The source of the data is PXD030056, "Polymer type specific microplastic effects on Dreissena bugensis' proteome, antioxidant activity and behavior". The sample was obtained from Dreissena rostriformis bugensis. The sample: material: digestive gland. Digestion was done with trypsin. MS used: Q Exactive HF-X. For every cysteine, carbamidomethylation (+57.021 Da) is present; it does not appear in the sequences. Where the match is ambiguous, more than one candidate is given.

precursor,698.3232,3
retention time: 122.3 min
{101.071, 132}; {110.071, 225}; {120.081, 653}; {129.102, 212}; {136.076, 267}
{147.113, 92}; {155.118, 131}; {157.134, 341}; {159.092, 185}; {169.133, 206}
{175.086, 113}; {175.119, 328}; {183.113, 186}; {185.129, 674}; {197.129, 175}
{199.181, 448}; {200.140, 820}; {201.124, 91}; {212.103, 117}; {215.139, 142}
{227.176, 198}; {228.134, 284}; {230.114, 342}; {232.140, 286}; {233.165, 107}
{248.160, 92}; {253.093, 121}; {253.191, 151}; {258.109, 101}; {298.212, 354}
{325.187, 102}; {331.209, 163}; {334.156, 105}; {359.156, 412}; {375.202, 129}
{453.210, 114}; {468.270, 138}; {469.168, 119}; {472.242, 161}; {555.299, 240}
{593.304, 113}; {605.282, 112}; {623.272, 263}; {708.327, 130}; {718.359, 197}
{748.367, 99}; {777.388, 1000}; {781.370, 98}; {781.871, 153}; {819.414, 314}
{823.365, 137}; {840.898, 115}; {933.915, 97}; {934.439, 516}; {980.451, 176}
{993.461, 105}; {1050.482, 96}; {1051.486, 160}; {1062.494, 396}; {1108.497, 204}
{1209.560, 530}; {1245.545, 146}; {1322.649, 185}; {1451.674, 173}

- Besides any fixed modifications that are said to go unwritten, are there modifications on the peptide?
  Modifications to report: none.

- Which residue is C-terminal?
  It is arginine (R).

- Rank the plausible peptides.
  NLFWTWHDTDPNIYDR, probability 99%

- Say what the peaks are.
  110.071 → imm H
120.081 → imm F
136.076 → imm Y
159.092 → imm W
175.119 → y1
200.140 → a2
228.134 → b2
325.187 → internal-PNI
375.202 → b3
453.210 → y3
469.168 → internal-HDTD
623.272 → y10++
777.388 → y6
993.461 → y8
1108.497 → y9
1245.545 → y10